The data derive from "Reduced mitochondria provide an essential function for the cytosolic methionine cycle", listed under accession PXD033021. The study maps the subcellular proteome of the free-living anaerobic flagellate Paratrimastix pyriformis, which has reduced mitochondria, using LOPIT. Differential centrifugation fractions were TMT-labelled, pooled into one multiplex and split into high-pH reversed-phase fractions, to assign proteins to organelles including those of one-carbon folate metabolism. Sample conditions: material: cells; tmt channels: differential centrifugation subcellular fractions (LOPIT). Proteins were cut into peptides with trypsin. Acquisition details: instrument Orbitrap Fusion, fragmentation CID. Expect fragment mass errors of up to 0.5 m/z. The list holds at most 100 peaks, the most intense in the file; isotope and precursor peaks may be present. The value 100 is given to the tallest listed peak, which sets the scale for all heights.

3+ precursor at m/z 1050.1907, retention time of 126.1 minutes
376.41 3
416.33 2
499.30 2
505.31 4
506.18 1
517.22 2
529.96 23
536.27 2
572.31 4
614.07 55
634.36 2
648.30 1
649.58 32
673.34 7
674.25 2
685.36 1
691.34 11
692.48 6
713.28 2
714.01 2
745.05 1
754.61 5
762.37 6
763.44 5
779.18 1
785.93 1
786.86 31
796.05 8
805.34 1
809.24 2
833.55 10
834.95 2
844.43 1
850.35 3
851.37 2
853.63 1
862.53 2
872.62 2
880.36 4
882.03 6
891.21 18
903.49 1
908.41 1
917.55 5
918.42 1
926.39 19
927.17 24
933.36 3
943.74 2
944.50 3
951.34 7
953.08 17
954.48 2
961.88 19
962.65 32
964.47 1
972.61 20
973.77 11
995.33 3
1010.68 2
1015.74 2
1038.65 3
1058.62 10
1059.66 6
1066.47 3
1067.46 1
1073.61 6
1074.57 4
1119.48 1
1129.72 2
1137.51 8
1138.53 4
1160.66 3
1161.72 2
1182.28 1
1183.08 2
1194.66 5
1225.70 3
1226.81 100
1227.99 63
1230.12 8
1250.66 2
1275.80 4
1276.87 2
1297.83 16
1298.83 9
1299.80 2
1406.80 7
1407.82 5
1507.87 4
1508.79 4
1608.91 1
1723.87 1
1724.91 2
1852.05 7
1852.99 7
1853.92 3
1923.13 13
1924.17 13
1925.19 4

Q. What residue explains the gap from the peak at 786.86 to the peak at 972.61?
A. The two peaks differ by 185.75; this matches tryptophan (W), residue mass 186.08.

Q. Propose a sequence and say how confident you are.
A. (tmt)-DNLTLWTSDMTTDGAAPAPQAAGEEK(tmt) - very strong, 99%

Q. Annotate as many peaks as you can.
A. y1 = 376.41 | y2 = 505.31 | y2 isotope = 506.18 | y8++ = 529.96 | b3 = 572.31 | y10++ = 614.07 | y11++ = 649.58 | y4 = 691.34 | y4 isotope = 692.48 | b5 = 786.86 | y6 = 833.55 | b13++ = 862.53 | b14-H2O++ = 882.03 | b14++ = 891.21 | b15-H2O++ = 917.55 | b15++ = 926.39 | b16-H2O++ = 953.08 | y7 or b16++ = 961.88 | b6 = 972.61 | b6 isotope = 973.77 | y18++ = 995.33 | y19++ = 1038.65 | y8 = 1058.62 | y8 isotope = 1059.66 | b7 = 1073.61 | b7 isotope = 1074.57 | b8 = 1160.66 | b8 isotope = 1161.72 | y10 = 1226.81 | y10 isotope = 1227.99 | b9 = 1275.80 | b9 isotope = 1276.87 | y11 = 1297.83 | y11 isotope = 1298.83 | b10 = 1406.80 | b10 isotope = 1407.82 | b11 = 1507.87 | b11 isotope = 1508.79 | b15 = 1852.05 | b15 isotope = 1852.99 | b16 = 1923.13 | b16 isotope = 1924.17

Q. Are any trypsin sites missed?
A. No.

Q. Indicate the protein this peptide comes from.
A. 14-3-3 protein epsilon (PAPYR_2795, A0ABQ8UP39), residues 228 to 253.